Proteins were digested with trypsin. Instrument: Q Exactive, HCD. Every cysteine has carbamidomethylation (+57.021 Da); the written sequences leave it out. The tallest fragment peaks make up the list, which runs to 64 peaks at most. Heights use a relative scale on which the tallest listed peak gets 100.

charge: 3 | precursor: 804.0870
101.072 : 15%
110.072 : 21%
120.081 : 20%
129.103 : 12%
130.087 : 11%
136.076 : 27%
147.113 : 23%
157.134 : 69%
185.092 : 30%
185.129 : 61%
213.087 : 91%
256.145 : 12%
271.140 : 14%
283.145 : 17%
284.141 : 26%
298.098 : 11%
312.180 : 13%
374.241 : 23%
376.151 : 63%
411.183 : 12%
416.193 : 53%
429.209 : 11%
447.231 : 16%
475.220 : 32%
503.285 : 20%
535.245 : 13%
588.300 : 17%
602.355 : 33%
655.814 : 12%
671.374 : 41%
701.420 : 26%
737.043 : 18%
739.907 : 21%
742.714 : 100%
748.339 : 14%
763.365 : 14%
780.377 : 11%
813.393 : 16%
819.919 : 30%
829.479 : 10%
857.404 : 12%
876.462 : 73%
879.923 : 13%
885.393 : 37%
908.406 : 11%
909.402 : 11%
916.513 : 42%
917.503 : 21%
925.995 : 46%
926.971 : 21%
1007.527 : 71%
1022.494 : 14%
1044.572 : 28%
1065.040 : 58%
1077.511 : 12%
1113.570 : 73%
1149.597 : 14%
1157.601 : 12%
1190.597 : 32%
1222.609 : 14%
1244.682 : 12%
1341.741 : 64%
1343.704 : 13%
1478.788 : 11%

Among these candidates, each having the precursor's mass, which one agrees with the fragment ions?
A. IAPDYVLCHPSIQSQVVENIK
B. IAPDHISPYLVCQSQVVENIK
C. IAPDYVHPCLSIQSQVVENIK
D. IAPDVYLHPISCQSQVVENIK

Candidate A: IAPDYVLCHPSIQSQVVENIK. b and y ion matches: 20 for A, 12 for B, 16 for C and 14 for D.

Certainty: 0.99
Fragment ions: 101.072: imm. Q | 110.072: imm. H | 129.103: y1-H2O | 130.087: y1-NH3 | 136.076: imm. Y | 147.113: y1 | 157.134: a2 | 185.092: internal-PS | 185.129: b2 | 213.087: internal-PD | 298.098: internal-CH | 374.241: y3 | 376.151: internal-PDY | 411.183: internal-LCH | 475.220: internal-PDYV | 503.285: y4 | 588.300: internal-PDYVL | 602.355: y5 | 671.374: y12 2+ | 701.420: y6 | 739.907: y13 2+ | 742.714: y19 3+ | 748.339: internal-PDYVLC | 819.919: y14 2+ | 829.479: y7 | 876.462: y15 2+ | 916.513: y8 | 925.995: y16 2+ | 1007.527: y17 2+ | 1044.572: y9 | 1065.040: y18 2+ | 1113.570: y19 2+ | 1244.682: y11 | 1341.741: y12 | 1478.788: y13